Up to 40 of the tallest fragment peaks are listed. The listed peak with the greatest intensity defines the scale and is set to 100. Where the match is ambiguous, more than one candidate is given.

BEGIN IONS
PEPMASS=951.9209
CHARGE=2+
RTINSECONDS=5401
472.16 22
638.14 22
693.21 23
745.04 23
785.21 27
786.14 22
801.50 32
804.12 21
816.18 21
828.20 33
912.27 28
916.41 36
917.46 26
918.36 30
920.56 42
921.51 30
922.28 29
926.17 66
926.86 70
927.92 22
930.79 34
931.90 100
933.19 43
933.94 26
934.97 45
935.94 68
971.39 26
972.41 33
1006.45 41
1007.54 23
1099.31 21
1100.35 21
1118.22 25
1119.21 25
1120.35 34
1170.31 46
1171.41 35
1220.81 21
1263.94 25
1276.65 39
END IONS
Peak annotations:
  638.14 y5
  785.21 y6 +F
  971.39 y7 +W
  1099.31 y8 +Q
  1170.31 y9 +A
  804.12 b7
  1118.22 b9 +QW
  1100.35 b9-H2O
  1171.41 y9 isotope
Call: (cam)-DC(cam)GDEVAQWFTNYLK (outside chance)
Observed mass: 1901.827 Da

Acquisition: Sample conditions: material: liver. Proteolysis was carried out with trypsin. Spectra were acquired by CID fragmentation. Fragment tolerance: 0.5 m/z.